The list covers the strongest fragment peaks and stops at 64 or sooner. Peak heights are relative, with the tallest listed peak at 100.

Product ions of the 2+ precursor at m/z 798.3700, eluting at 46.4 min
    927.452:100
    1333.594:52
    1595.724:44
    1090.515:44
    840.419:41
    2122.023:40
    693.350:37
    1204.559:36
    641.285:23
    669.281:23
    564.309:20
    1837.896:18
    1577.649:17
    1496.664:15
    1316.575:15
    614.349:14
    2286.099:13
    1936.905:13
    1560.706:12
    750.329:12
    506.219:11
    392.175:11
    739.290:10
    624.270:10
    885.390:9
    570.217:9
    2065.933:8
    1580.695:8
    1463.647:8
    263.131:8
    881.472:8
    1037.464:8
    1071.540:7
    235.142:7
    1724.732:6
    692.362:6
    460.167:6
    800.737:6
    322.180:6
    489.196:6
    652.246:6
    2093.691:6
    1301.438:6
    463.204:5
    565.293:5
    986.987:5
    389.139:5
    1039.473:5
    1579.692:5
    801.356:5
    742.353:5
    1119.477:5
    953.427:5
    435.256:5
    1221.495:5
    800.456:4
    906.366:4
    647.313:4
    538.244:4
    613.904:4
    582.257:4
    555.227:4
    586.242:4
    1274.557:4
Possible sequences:
1. VYENYSFEELRF, firm
Mods: none; Formula: C75H102N16O23; Calculated mass: 1594.7304 Da; Share of listed intensity explained: 63%; Cleavages seen: 10 of 11; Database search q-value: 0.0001; Residues whose order the peaks leave open: R11-F12
Annotated peaks: 235.142 -> a(2); 263.131 -> b(2); 322.180 -> y(2); 392.175 -> b(3); 435.256 -> y(3); 489.196 -> b(4)-NH3; 506.219 -> b(4); 564.309 -> y(4); 570.217 -> int. YENY; 641.285 -> a(5); 652.246 -> b(5)-NH3; 669.281 -> b(5); 693.350 -> y(5); 739.290 -> b(6)-NH3; 840.419 -> y(6); 885.390 -> b(7)-H2O; 927.452 -> y(7); 1090.515 -> y(8); 1204.559 -> y(9); 1274.557 -> b(10); 1316.575 -> y(10)-NH3; 1333.594 -> y(10); 1496.664 -> y(11); 1595.724 -> p

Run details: The material is from Homo sapiens. Sample details: material: pleural effusion cells; clinical group: epithelioid malignant pleural mesothelioma; extract: HLA class I peptides (W6/32 immunoprecipitation). The analysis was done without digesting the sample with a protease. Acquisition instrument: Bruker Daltonics timsTOF series.